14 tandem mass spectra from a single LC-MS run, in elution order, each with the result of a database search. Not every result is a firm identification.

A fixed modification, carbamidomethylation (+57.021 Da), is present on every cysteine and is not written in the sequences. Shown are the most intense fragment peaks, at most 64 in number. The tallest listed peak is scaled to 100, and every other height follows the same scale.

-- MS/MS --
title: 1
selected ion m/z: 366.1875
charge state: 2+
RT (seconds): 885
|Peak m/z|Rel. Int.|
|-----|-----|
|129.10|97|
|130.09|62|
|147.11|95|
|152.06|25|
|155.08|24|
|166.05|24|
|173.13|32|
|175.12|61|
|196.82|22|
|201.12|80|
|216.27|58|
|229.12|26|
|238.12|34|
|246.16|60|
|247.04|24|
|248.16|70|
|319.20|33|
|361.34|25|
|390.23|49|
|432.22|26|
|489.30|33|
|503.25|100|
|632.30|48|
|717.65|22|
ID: VEAGEAR - near certain, 99%
PTMs: none
Neutral mass: 730.360 Da
Interpreted peaks: y5+ (503.25), a2+ (201.12), y1+ (175.12), y2+ (246.16), y6+ (632.30), y4+ (432.22), b2+ (229.12)

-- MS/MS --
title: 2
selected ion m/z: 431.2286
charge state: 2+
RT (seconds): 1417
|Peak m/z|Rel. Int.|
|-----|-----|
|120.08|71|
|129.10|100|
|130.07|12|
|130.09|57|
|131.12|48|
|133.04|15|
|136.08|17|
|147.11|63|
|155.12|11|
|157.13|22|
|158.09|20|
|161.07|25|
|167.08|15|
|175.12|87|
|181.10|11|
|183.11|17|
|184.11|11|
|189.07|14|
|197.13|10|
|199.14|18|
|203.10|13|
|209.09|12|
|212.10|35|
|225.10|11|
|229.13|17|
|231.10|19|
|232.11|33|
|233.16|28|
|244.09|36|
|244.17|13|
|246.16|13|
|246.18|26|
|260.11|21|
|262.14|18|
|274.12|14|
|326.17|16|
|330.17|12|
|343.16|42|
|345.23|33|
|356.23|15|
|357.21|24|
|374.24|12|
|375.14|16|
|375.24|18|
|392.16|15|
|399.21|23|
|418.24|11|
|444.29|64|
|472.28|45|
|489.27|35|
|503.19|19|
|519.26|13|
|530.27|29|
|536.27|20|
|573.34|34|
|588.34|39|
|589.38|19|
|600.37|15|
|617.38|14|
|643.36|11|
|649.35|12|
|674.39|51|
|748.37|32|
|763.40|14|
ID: LCVDQVK - near certain, 99%
PTMs: only the fixed ones
Neutral mass: 860.443 Da
Interpreted peaks: y1-H2O+ (129.10), y1+ (147.11), y1-NH3+ (130.09), y5+ (588.34), y4+ (489.27), y6+ (748.37), y2+ (246.18), y3-NH3+ (357.21), y3-H2O+ (356.23), C(cam) immonium (133.04), b2+ (274.12), y3+ (374.24)
Looks chimeric with: GMTEVVAR [z=2] - y1+ (175.12), b2+ (189.07), y2+ (246.16), y3+ (345.23), y4+ (444.29), y5+ (573.34), y6+ (674.39)

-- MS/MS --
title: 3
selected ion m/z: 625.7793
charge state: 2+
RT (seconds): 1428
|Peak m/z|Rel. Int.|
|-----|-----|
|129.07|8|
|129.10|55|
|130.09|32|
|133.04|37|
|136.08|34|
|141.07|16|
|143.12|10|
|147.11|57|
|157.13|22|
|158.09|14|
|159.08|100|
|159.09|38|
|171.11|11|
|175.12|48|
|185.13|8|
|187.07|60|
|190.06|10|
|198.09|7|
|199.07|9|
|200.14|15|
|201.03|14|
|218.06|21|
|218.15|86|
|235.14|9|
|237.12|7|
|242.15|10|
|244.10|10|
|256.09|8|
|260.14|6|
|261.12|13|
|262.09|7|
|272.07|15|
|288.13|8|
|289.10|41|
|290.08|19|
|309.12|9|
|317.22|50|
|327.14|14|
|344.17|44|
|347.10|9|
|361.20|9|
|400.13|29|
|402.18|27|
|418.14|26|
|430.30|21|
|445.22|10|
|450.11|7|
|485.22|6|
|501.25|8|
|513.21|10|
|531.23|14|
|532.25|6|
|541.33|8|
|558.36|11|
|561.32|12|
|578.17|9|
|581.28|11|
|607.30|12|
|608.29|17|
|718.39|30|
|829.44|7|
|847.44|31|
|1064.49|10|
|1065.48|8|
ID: DAGCECQIVAK - near certain, 99%
PTMs: only the fixed ones
Neutral mass: 1249.544 Da
Interpreted peaks: a2+ (159.08), y2+ (218.15), b2+ (187.07), y1+ (147.11), y1-H2O+ (129.10), y3+ (317.22), internal AGC (289.10), C(cam) immonium (133.04), y1-NH3+ (130.09), y7+ (847.44), y6+ (718.39), internal ECQ-H2O (400.13), internal CQI (402.18), internal ECQ (418.14), y4+ (430.30), y2-H2O+ (200.14), internal ECQI (531.23), y5+ (558.36), y9+ (1064.49), b3+ (244.10), internal GCE (347.10), internal CECQ (578.17), internal CQIV (501.25), y5-NH3+ (541.33), internal CEC (450.11)

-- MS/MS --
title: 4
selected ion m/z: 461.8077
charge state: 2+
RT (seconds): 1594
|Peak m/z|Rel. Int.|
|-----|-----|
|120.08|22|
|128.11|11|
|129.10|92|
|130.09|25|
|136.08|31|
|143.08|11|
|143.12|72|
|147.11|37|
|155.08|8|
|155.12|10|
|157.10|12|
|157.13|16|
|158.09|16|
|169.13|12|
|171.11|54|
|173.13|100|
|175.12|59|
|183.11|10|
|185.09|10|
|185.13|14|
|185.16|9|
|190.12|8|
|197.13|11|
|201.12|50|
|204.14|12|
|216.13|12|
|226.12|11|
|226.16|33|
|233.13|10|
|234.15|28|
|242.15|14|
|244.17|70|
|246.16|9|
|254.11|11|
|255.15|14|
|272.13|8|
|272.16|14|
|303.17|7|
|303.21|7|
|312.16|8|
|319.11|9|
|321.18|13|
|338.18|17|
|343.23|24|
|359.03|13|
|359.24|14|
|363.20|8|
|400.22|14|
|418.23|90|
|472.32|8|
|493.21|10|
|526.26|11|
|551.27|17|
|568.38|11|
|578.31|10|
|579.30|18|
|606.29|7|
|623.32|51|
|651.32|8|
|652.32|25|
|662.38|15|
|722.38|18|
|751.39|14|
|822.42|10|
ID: LAGLPKPVK - very likely, 90%
PTMs: none
Neutral mass: 921.601 Da
Interpreted peaks: y1-H2O+ (129.10), y1+ (147.11), y1-NH3+ (130.09), y3+ (343.23), a2+ (157.13), b2+ (185.13), b3+ (242.15), y5+ (568.38)

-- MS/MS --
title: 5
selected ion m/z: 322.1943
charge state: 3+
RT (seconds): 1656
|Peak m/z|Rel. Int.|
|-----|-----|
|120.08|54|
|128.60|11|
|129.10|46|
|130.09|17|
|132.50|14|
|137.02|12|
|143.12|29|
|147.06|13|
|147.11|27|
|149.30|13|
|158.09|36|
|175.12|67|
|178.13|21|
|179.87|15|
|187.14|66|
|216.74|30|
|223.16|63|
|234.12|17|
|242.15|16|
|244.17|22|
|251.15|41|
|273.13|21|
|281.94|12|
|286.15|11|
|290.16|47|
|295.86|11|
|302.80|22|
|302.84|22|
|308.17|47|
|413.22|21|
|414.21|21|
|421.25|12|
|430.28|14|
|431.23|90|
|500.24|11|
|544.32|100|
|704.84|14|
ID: LGLHIQAGR - very likely, 85%; else LGHLIQAGR - long shot, 5%
PTMs: none
Neutral mass: 963.561 Da
Interpreted peaks (first sequence): y5+ (544.32), y4+ (431.23), y1+ (175.12), internal GLH (308.17), y1-NH3+ (158.09), a2+ (143.12), y4-NH3+ (414.21), y4-H2O+ (413.22), b4+ (421.25), y3-NH3+ (286.15)

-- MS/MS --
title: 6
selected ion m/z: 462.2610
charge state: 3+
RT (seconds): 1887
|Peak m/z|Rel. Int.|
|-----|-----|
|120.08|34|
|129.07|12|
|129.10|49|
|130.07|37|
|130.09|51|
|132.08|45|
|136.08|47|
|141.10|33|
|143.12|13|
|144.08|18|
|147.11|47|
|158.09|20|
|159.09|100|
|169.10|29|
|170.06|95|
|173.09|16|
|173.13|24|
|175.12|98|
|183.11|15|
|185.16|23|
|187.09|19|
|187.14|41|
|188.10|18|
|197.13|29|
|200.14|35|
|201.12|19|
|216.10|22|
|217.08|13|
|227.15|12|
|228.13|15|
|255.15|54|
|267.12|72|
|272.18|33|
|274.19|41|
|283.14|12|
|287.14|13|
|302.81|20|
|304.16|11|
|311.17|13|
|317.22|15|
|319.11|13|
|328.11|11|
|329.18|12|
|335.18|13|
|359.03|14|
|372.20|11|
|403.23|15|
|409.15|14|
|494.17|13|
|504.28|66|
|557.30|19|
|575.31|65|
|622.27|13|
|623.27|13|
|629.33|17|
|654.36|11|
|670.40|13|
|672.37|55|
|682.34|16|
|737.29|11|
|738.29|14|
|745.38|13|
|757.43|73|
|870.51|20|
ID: WLNTISQRPAAK - very likely, 90%
PTMs: none
Neutral mass: 1383.761 Da
Interpreted peaks: W immonium (159.09), y7+ (757.43), b10-H2O++ (575.31), y1-NH3+ (130.09), y1-H2O+ (129.10), y1+ (147.11), a2+ (272.18), y8+ (870.51), y2-NH3+ (201.12), internal LNT-H2O (311.17), y6+ (670.40), internal LNT (329.18), internal SQR (372.20)

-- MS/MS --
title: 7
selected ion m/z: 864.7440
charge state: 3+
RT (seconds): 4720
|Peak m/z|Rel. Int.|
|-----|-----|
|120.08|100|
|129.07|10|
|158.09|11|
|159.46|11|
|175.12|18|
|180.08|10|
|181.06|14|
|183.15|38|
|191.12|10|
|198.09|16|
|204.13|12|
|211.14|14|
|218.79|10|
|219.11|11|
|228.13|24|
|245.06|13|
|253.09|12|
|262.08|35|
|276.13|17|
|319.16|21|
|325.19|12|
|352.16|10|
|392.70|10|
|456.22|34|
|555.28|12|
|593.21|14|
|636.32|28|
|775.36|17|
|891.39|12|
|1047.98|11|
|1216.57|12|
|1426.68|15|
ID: M[Oxidation]NTTEVQAFQPINAGAQGYVHDGK - very likely, 90%
PTMs: oxidation on M1
Neutral mass: 2591.210 Da
Interpreted peaks: F immonium (120.08), internal PI-CO (183.15), b2+ (262.08), y4+ (456.22), internal VQ (228.13), y3+ (319.16), internal FQ (276.13), y7+ (775.36), b2-CH4SO+ (198.09), y14+ (1426.68), internal PI (211.14), b5+ (593.21), b2-NH3+ (245.06), internal PIN (325.19), y12+ (1216.57), y2+ (204.13), y5+ (555.28), internal HD (253.09), b8+ (891.39), internal AF (219.11), internal AF-CO (191.12), internal VHD (352.16), internal AG (129.07)

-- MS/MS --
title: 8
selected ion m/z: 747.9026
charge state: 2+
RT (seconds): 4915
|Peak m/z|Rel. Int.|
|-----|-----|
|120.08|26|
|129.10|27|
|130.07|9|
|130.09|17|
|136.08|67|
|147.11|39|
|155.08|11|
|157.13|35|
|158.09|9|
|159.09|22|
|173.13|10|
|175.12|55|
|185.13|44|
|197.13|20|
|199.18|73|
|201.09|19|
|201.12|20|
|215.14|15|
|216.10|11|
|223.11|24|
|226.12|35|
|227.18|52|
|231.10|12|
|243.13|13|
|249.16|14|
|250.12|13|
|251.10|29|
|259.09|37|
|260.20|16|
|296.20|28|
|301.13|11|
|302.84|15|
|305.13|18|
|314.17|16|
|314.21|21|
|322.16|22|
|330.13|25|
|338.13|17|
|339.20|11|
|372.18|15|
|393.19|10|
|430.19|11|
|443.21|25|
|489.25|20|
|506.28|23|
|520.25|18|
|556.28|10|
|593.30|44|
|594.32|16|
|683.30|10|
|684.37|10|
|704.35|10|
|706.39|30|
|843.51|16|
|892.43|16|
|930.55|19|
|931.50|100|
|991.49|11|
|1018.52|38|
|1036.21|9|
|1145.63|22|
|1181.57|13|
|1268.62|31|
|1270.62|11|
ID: ILSYSPQISPAYR - near certain, 99%
PTMs: none
Neutral mass: 1493.791 Da
Interpreted peaks: y8+ (931.50), a2+ (199.18), Y immonium (136.08), y1+ (175.12), b2+ (227.18), y5+ (593.30), y9+ (1018.52), internal PQ (226.12), y11+ (1268.62), y6+ (706.39), internal SY (251.10), b3-H2O+ (296.20), internal SY-CO (223.11), y4+ (506.28), b3+ (314.21), y4-NH3+ (489.25), internal LS (201.12), internal SYS (338.13), y10+ (1181.57), internal PQI (339.20), internal LS-CO (173.13), y1-NH3+ (158.09)
Looks chimeric with: LAEEIIYGPEHVSTGASNDIK [z=3] - y1+ (147.11), b2+ (185.13), y2+ (260.20), b3+ (314.17), b4+ (443.21), y7+ (704.35), y9+ (892.43)

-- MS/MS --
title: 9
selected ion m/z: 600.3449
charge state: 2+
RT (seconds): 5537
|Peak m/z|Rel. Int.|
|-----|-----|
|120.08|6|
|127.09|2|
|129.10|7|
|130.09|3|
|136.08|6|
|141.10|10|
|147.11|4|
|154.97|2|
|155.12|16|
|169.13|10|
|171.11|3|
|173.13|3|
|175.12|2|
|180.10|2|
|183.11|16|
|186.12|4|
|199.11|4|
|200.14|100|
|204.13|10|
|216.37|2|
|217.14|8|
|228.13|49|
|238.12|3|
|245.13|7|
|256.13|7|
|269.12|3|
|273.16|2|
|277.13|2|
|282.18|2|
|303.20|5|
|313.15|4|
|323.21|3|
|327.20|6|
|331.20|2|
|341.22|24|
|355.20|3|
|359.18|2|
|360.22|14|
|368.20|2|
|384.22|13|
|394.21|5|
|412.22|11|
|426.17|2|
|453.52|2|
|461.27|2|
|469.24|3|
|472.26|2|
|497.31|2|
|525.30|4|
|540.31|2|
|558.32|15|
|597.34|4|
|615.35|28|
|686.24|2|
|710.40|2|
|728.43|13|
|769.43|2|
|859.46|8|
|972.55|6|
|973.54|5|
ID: NILMIGPTGVGK - near certain, 99%
PTMs: none
Neutral mass: 1198.675 Da
Interpreted peaks: a2+ (200.14), b2+ (228.13), y7+ (615.35), b3+ (341.22), y6+ (558.32), y4+ (360.22), y8+ (728.43), internal PTGVG (412.22), y2+ (204.13), internal LM-CO (217.14), y9+ (859.46), y1-H2O+ (129.10), internal GPT (256.13), internal LM (245.13), y10+ (972.55), y3+ (303.20), y1+ (147.11), y7-H2O+ (597.34), y2-H2O+ (186.12), internal PT (199.11), internal GPTG (313.15), internal PTGV (355.20), internal GPT-H2O (238.12), y1-NH3+ (130.09), internal IG (171.11), b3-H2O+ (323.21), y5+ (461.27), b4+ (472.26), y6-H2O+ (540.31)

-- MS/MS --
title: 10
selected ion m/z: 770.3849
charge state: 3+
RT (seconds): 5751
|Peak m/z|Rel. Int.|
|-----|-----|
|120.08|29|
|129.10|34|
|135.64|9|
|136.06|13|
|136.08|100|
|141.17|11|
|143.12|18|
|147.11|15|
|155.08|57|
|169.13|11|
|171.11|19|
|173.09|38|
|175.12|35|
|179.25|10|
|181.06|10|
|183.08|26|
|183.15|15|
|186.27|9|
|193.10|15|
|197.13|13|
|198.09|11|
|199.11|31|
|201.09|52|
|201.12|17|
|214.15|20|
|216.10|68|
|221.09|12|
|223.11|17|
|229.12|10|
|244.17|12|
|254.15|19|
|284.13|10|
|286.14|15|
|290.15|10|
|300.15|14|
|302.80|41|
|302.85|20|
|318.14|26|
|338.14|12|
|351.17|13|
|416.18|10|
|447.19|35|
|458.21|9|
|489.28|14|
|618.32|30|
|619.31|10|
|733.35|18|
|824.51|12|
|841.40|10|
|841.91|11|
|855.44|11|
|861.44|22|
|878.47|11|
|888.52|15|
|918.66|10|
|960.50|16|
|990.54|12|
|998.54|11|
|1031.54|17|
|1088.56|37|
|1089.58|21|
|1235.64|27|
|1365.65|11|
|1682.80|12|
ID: EAVSQLPGYEFGAVKDENLSR - near certain, 99%
PTMs: none
Neutral mass: 2308.133 Da
Interpreted peaks: Y immonium (136.08), b2+ (201.09), a2+ (173.09), y10+ (1088.56), internal PGYE (447.19), y1+ (175.12), y5+ (618.32), F immonium (120.08), y11+ (1235.64), internal PGY (318.14), b2-H2O+ (183.08), y7+ (861.44), y6+ (733.35), y9+ (1031.54), y8+ (960.50), b3+ (300.15), y4+ (489.28), y15++ (841.40)

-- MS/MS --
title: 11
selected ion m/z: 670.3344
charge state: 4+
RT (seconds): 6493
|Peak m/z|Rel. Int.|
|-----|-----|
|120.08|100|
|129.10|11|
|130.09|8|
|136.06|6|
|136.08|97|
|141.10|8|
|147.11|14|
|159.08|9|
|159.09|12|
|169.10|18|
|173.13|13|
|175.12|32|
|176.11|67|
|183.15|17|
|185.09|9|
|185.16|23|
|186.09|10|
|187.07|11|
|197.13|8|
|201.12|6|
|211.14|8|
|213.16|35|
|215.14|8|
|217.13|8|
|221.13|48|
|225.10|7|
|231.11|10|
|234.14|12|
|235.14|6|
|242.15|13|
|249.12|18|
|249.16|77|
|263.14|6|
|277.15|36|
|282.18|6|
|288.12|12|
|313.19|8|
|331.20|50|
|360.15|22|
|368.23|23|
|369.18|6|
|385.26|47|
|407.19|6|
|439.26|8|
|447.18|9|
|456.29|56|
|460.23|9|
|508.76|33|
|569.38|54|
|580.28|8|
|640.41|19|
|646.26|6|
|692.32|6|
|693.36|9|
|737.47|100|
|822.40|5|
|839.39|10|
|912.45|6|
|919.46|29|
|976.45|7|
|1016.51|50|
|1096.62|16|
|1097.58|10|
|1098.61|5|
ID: IYIQNVDHCNTHSPFDPAIAPIR - very likely, 90%
PTMs: only the fixed ones
Neutral mass: 2677.308 Da
Interpreted peaks: F immonium (120.08), y7+ (737.47), Y immonium (136.08), a2+ (249.16), y4+ (456.29), y5+ (569.38), y3+ (385.26), b2+ (277.15), y1+ (175.12), y3-NH3+ (368.23), internal PFD (360.15), y6+ (640.41), internal PA (169.10), internal PI-CO (183.15), y10+ (1096.62), internal IQ (242.15), internal SP (185.09), internal SPFD (447.18), y4-NH3+ (439.26), internal PI (211.14), internal PA-CO (141.10), internal HS (225.10), internal PAI (282.18)
Looks chimeric with: FTGEISLTGQHFVM[Oxidation]DPSK [z=3] - y1+ (147.11), y2+ (234.14), b2+ (249.12), y3+ (331.20), y6+ (692.32), y7+ (839.39), y8+ (976.45)

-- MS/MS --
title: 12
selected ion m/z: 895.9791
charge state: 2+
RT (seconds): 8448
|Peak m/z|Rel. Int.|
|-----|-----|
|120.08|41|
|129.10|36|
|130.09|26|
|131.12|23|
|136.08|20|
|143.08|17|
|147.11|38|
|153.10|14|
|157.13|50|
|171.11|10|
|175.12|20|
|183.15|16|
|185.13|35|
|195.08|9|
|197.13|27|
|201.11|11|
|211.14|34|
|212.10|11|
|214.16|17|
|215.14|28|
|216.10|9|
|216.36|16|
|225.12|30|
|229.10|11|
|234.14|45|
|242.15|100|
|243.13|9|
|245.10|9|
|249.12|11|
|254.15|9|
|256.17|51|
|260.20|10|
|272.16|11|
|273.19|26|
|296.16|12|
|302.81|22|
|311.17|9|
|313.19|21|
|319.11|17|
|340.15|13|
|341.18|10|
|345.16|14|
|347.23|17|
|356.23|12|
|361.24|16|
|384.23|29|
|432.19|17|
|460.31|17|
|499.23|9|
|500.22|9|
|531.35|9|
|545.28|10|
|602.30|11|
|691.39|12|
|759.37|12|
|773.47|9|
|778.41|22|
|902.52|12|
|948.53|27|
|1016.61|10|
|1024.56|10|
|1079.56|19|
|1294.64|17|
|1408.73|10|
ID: AALQISQMGLSCALISK - near certain, 99%
PTMs: only the fixed ones
Neutral mass: 1789.944 Da
Interpreted peaks: b3+ (256.17), y2+ (234.14), y1+ (147.11), y1-H2O+ (129.10), b4+ (384.23), y9+ (948.53), y1-NH3+ (130.09), y7+ (778.41), internal ALQ (313.19), y10+ (1079.56), y3+ (347.23), y12+ (1294.64), internal SCA (319.11), b2+ (143.08), internal LSCA (432.19), y4+ (460.31), a4+ (356.23), y6+ (691.39), y5+ (531.35)
Looks chimeric with: ALSAADHENEQMQPM[Oxidation]IEGLELTLK [z=3] - b2+ (185.13), y2+ (260.20), b3+ (272.16), y3+ (361.24), y7+ (773.47), y8+ (902.52)

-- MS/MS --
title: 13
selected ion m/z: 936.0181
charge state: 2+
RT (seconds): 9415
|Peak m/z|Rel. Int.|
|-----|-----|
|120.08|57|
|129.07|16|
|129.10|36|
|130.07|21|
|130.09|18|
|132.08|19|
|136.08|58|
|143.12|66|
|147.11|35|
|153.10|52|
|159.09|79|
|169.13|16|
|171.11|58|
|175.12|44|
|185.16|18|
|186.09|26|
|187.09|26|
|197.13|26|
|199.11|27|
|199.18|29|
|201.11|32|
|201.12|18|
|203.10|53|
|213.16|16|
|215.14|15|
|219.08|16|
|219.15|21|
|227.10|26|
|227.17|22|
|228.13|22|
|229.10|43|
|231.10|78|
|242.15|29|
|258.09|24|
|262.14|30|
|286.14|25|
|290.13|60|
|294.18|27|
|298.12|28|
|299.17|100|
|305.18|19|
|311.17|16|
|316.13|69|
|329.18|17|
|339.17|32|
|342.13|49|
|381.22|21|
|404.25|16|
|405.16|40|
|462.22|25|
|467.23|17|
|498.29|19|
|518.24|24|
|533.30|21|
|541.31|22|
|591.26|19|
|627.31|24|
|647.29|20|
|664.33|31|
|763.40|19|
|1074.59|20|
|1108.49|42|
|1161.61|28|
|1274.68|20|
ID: GLQINAISPTIVMTDLGK - very likely, 90%
PTMs: none
Neutral mass: 1870.022 Da
Interpreted peaks: b3+ (299.17), a2+ (143.12), b2+ (171.11), b2-H2O+ (153.10), y1-H2O+ (129.10), y1+ (147.11), y6+ (664.33), y11+ (1161.61), internal SPT (286.14), y5+ (533.30), y10+ (1074.59), y7+ (763.40), y1-NH3+ (130.09)

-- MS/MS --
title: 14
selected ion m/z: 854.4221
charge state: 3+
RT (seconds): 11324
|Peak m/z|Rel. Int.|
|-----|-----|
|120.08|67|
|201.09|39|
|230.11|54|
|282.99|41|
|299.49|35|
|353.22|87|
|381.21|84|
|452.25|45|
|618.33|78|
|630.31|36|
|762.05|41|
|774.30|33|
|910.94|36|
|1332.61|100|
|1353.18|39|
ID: [Gln->pyro-Glu]-QGVLAEFGVTMIGATADAIDKAEDR - toss-up, 60%
Neutral mass: 2560.244 Da
Interpreted peaks: y13+ (1332.61), a4+ (353.22), b4+ (381.21), y5+ (618.33), F immonium (120.08), internal GAT (230.11), b5+ (452.25), internal AE (201.09)

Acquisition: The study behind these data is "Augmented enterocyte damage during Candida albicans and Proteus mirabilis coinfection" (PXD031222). Organisms in this study: Candida albicans and Proteus mirabilis HI4320. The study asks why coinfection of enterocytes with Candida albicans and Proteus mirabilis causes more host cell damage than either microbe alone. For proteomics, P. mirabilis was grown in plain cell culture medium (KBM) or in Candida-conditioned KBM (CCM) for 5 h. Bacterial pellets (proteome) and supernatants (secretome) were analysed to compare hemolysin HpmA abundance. The sample: strain: HI4320; medium: KBM cell culture medium; treatment: none (unconditioned medium); time: 5 h. Digestion was done with trypsin. Data acquired on Q Exactive HF.